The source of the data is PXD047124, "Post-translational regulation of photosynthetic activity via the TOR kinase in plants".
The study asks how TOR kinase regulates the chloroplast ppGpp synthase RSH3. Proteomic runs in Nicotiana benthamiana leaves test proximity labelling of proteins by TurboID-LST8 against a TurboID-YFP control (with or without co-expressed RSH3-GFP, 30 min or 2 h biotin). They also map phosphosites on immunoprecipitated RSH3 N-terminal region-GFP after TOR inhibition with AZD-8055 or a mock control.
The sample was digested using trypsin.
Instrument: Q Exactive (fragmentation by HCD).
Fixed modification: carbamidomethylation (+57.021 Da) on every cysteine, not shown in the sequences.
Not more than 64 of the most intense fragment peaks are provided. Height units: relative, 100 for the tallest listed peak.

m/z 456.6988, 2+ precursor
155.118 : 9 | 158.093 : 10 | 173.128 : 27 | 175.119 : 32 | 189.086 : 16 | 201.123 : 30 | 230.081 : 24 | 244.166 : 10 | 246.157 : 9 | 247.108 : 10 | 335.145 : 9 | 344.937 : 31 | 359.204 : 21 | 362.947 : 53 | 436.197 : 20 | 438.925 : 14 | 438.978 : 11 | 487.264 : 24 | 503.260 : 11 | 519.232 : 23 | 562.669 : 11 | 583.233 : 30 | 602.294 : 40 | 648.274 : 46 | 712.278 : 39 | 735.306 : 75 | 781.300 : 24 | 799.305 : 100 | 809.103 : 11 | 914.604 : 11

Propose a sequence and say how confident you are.
LSEM[Oxidation]TCR, 99%

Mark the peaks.
799.31 = y6, 735.31 = y6-CH4SO, 648.27 = y5-CH4SO, 712.28 = y5, 175.12 = y1, 583.23 = y4, 201.12 = b2, 173.13 = a2, 781.30 = y6-H2O, 519.23 = y4-CH4SO, 436.20 = y3, 158.09 = y1-NH3, 335.15 = y2

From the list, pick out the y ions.
y1, y2, y3, y4, y5 and y6.

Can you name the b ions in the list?
b2.